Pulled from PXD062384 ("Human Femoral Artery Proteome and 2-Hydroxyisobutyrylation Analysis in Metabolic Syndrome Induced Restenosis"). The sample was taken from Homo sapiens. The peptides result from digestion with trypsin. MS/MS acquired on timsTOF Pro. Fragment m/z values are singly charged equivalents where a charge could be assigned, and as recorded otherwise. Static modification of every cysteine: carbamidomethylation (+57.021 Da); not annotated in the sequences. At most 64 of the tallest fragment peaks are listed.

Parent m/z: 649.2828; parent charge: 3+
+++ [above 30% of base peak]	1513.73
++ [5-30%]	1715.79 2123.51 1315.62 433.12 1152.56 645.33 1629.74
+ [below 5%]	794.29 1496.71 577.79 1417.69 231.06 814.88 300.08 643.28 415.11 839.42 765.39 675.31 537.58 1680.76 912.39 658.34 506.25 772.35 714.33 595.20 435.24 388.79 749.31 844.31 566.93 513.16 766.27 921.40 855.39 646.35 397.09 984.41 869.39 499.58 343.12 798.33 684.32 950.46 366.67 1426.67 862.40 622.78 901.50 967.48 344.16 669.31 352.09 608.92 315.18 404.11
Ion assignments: 645.33 = y_5+, 839.42 = y_7+, 967.48 = y_8+, 1152.56 = y_10+, 1315.62 = y_11+, 1513.73 = y_13+, 814.88 = y_14++, 1715.79 = y_15+, 231.06 = b_2+, 433.12 = b_4+, 794.29 = b_7+, 950.46 = y_8-NH3+, 1496.71 = y_13-NH3+, 300.08 = b_3-H2O+, 415.11 = b_4-H2O+, 798.33 = b_15-H2O++, 643.28 = parent-H2O+++, 675.31 = internal PTYGQQ
ID: N(+0.98)DSDPTYGQQGHPNTWK
Match confidence: very likely
Could also be: none
Share of listed intensity explained: 71% | Cleavages seen: 8 of 16 | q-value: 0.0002 | Precursor neutral mass: 1944.827 Da | Order not shown by the fragments: N1-D2, P5-T6, G8-Q9, G11-H12, P13-K17